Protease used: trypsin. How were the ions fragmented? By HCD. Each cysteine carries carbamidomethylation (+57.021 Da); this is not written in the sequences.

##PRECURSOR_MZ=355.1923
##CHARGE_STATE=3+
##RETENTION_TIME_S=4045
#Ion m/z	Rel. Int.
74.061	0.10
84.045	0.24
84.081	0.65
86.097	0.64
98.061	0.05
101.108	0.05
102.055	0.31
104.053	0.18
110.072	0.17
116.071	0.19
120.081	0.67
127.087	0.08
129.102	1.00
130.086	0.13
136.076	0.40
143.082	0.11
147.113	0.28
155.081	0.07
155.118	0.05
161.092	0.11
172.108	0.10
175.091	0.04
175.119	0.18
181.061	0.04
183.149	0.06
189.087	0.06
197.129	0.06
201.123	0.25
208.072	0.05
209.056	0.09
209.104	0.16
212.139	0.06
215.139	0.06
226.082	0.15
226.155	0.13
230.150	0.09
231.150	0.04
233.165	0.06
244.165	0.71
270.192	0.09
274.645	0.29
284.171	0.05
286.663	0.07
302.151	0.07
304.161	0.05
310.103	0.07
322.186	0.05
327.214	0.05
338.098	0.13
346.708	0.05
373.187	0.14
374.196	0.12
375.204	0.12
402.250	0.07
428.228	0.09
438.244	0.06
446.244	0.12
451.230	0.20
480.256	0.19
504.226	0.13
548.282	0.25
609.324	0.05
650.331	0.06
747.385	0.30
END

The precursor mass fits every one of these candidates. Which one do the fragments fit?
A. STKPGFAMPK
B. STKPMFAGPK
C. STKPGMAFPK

A
Number of matched b and y ions: 10 for A, 8 for B and 8 for C.

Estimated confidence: 99%
Ions assigned: 74.061 y1(2+) | 84.081 imm(K-17) | 101.108 imm(K) | 104.053 imm(M) | 120.081 imm(F) | 129.102 y1-18 | 130.086 y1-17 | 147.113 y1 | 161.092 a2 | 189.087 b2 | 226.155 y2-18 | 244.165 y2 | 302.151 int PGF | 373.187 int PGFA | 374.196 y7(2+) | 375.204 y3 | 438.244 y8(2+) | 446.244 y4 | 480.256 y9-17(2+) | 504.226 int PGFAM | 650.331 y6 | 747.385 y7